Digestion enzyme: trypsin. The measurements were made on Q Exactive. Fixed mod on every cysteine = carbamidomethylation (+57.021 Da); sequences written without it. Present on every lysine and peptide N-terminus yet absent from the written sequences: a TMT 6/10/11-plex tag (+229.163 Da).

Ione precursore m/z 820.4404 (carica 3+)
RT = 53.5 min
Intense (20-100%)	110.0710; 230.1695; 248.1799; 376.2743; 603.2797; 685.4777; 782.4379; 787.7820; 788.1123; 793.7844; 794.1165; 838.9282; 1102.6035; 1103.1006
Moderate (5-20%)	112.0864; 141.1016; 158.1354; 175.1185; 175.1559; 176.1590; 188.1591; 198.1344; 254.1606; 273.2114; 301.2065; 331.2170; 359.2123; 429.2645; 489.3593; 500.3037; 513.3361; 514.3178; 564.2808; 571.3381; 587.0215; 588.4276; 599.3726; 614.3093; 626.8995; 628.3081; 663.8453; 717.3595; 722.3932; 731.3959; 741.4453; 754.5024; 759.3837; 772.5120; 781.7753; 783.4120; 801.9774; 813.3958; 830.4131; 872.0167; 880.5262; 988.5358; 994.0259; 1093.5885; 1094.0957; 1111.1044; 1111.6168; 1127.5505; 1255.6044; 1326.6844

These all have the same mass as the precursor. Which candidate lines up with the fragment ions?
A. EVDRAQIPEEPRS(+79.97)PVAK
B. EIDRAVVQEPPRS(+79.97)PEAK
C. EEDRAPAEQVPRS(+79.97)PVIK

Choice C, EEDRAPAEQVPRS(+79.97)PVIK.

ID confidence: 99%
Explained peaks:
  112.0864 immonium R-NH3
  230.1695 tag ion
  331.2170 a1+
  359.2123 b1+
  376.2743 y1+
  489.3593 y2+
  564.2808 b8++
  588.4276 y3+
  603.2797 b3+
  628.3081 b9++
  685.4777 y4+
  717.3595 b11-H2O++
  722.3932 y10-H2O++
  731.3959 y10++
  754.5024 y5-H3PO4+
  759.3837 b4+
  787.7820 precursor-H3PO4+++
  788.1123 precursor-H3PO4+++ M+1
  801.9774 y13-H3PO4++
  813.3958 b5-NH3+
  830.4131 b5+
  838.9282 b13-H3PO4++
  1127.5505 b8+
  1255.6044 b9+